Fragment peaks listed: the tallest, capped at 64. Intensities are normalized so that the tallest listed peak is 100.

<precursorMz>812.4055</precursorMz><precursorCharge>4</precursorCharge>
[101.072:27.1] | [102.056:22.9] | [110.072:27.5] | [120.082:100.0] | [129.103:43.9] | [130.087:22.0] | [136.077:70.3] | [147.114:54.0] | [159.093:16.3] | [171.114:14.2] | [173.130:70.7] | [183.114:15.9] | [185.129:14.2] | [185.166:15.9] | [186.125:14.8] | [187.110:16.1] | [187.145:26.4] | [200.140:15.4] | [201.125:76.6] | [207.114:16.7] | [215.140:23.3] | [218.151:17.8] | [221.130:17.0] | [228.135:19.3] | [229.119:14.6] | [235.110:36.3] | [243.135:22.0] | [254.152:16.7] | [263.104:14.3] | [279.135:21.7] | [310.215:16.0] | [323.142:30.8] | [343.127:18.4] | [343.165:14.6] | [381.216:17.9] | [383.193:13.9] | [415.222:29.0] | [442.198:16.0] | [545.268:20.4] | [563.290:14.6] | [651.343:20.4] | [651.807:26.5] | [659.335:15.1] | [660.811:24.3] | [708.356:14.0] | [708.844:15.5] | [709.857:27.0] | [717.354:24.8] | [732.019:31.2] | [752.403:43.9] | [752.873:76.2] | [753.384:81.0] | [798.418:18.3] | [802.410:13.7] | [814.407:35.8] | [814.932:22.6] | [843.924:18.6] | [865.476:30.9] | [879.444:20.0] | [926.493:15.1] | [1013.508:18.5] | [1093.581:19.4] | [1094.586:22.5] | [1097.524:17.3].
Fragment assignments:
* 147.114 = y1 +K
* 218.151 = y2 +A
* 381.216 = y3 +Y
* 651.343 = y6 +AQA
* 798.418 = y7 +F
* 1013.508 = y9 +SQ
* 659.335 = b6
* 660.811 = b12(2+)
* 717.354 = b13(2+) +I
* 752.873 = b14(2+) +A
* 802.410 = b15(2+) +V
* 129.103 = y1-H2O
* 130.087 = y1-NH3
* 200.140 = y2-H2O
* 201.125 = y2-NH3
* 563.290 = y5-NH3
* 651.807 = b12-H2O(2+)
* 708.356 = b13-H2O(2+)
* 708.844 = b13-NH3(2+)
* 843.924 = b16-H2O(2+)
* 879.444 = b17-H2O(2+)
* 171.114 = int(AV)
* 185.129 = int(IA)
* 207.114 = int(FS-CO)
* 215.140 = int(LE-CO)
* 235.110 = int(FS)
* 243.135 = int(LE)
* 415.222 = int(TALE)
* 101.072 = imm Q
* 102.056 = imm E
* 110.072 = imm H
* 120.082 = imm F
* 136.077 = imm Y
Leading candidate: SPSHLHPMAQFSIAVTALESESQFAQAYAK
Confidence: 0.90
Modified residues: none
Molecular formula: C145H220N38O45S
Calculated mass: 3245.5815 Da
Precursor error: +3.5 ppm
Bond coverage: 11 of 29
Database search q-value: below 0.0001
From protein: Citrate synthase (CIT1, A0A1D8PSH3)
Organism: Candida albicans
Precursor neutral mass: 3245.593 Da
Residues the ladder does not order: S1-H6, P7-S12, T16-E21, S22-Q23, A25-A27

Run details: Organism: Candida albicans. Recorded for this sample: material: isolated mitochondria; extract: FASP trypsin digest. Proteins were digested with trypsin. Acquisition: HCD on LTQ Orbitrap Elite.